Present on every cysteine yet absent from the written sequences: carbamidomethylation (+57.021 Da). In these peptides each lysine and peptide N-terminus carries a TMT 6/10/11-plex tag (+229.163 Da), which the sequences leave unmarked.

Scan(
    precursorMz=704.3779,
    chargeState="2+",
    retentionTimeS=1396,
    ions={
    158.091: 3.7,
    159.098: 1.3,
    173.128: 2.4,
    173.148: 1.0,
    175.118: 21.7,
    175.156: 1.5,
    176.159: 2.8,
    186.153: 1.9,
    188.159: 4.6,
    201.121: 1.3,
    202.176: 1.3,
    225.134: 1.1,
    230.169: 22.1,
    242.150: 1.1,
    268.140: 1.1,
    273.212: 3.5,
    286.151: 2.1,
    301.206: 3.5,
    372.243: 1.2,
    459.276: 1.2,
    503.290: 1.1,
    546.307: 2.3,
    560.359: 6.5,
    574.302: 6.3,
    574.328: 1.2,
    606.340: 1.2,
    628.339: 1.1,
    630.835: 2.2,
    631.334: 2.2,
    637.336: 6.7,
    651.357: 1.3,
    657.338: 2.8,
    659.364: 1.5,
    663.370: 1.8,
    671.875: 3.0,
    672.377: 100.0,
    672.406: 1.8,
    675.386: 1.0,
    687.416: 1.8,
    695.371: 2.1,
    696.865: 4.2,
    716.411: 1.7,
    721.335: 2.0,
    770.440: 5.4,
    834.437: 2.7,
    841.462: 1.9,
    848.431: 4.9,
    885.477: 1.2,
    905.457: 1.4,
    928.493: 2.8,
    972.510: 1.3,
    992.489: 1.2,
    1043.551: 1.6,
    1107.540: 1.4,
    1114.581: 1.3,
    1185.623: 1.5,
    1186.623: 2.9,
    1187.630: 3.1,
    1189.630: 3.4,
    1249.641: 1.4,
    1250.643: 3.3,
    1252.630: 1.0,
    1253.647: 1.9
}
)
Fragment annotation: 175.118: y1 +R, 503.290: y4 +SLQ, 574.328: y5 +A, 687.416: y6 +L, 1107.540: y10, 301.206: b1 +A, 372.243: b2 +A, 459.276: b3 +S, 574.302: b4 +D, 721.335: b5 +M[Oxidation], 905.457: b7 +LA, 992.489: b8 +S, 158.091: y1-NH3, 286.151: y2-NH3, 885.477: y8-CH4SO, 972.510: y9-CH4SO, 1043.551: y10-CH4SO, 657.338: b5-CH4SO, 841.462: b7-CH4SO, 928.493: b8-CH4SO, 273.212: a1, 546.307: a4, 672.377: precursor-CH4SO++, 695.371: precursor-H2O++, 230.169: tag ion
Leading candidate: AASDM[Oxidation]LASLQR
Certainty: confident, 99%
Could also be: none
Elemental formula: C55[13C]4H103N16[15N]O20S; Intensity explained: 68%; Bonds covered: 9 of 10; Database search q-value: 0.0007; Precursor neutral mass: 1406.741 Da

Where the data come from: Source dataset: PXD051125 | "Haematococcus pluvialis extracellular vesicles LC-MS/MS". The study profiles the proteins of extracellular vesicles isolated from the culture medium of the microalga Haematococcus pluvialis at three growth stages (green vegetative motile, green nonmotile, red nonmotile cyst), grown under high light and sodium acetate stress. Two biological replicates per stage were TMT-labelled, pooled, and fractionated by HPLC before LC-MS/MS. Recorded for this sample: organism: Haematococcus pluvialis; material: extracellular vesicles from culture medium; treatment: high light (350 µmol/m2/s) and sodium acetate (45 mM) stress; extract: exosome protein extraction kit, tryptic peptides; method: TMT labelling, HPLC fractionation, LC-MS/MS. The digesting enzyme was trypsin.